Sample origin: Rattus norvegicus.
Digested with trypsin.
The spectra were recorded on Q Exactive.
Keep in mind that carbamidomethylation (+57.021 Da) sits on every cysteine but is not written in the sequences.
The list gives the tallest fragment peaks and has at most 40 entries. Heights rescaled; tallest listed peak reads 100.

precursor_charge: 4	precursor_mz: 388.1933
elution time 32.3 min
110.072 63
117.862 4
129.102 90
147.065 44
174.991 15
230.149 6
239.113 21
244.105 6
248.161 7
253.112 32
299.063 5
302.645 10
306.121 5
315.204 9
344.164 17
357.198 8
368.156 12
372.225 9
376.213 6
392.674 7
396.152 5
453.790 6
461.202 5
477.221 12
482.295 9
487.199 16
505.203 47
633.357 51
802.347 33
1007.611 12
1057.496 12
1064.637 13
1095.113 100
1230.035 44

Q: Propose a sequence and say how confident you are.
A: {"HTEHVTDPKEQTK": 0.90}

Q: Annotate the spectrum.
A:
129.102: y1-H2O
110.072: immonium H
633.357: y5
802.347: b7-H2O
253.112: b4^2
239.113: b2
344.164: b6-H2O^2
487.199: b4-H2O
368.156: b3
302.645: b5^2
357.198: y6-NH3^2
248.161: y2
376.213: y3
230.149: y2-H2O
244.105: b4-H2O^2

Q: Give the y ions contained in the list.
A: y2, y3 and y5.

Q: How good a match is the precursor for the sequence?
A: The computed m/z is 388.1956; the error is therefore -5.9 ppm.

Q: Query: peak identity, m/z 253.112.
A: Peak at m/z 253.112, assigned b4^2: the first 4 residues (HTEH), charge 2+.